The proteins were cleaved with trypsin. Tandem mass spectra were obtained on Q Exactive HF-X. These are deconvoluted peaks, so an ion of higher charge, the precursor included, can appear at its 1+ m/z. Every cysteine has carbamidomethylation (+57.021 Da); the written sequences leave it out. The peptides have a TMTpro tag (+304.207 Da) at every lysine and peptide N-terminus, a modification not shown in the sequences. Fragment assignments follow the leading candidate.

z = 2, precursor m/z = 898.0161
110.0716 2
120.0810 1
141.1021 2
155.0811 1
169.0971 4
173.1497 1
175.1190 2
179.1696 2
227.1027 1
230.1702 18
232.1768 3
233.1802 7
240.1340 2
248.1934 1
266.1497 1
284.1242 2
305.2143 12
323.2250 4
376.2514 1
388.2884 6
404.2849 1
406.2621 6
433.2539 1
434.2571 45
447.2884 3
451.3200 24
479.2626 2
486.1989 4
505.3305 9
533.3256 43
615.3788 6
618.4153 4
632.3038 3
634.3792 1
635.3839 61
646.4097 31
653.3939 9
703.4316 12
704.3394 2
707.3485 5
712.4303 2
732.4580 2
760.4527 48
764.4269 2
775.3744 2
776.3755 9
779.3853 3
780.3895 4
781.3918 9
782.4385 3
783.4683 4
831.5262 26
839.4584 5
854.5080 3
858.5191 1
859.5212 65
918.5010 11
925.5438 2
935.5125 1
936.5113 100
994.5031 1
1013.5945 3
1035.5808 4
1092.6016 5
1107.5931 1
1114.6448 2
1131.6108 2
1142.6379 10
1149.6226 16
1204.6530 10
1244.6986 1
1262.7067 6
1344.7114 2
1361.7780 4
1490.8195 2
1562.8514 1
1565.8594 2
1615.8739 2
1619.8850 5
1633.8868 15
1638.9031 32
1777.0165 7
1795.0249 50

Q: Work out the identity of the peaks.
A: 451.3200 y1, 653.3939 y2, 782.4385 y3, 839.4584 y4, 936.5113 y5, 1035.5808 y6, 1092.6016 y7, 1149.6226 y8, 1262.7067 y9, 1361.7780 y10, 434.2571 b1, 533.3256 b2, 646.4097 b3, 703.4316 b4, 760.4527 b5, 859.5212 b6, 1013.5945 b8, 1142.6379 b9, 1344.7114 b10, 635.3839 y2-H2O, 764.4269 y3-H2O, 918.5010 y5-H2O, 1131.6108 y8-H2O, 1244.6986 y9-H2O, 406.2621 a1, 505.3305 a2, 618.4153 a3, 732.4580 a5, 831.5262 a6, 1114.6448 a9, 1795.0249 p, 155.0811 internal PG, 284.1242 internal PGE, 486.1989 internal PGEW[Oxidation], 305.2143 tag ion

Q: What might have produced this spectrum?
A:
  EVIGGVPGEW[Oxidation]K (confidence 0.90)

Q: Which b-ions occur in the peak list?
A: b1, b2, b3, b4, b5, b6, b8, b9 and b10.

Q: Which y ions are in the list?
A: y1, y2, y3, y4, y5, y6, y7, y8, y9 and y10.

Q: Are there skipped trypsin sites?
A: None were missed.

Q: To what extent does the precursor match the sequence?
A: The deviation from the calculated m/z of 898.0159 is +0.2 ppm.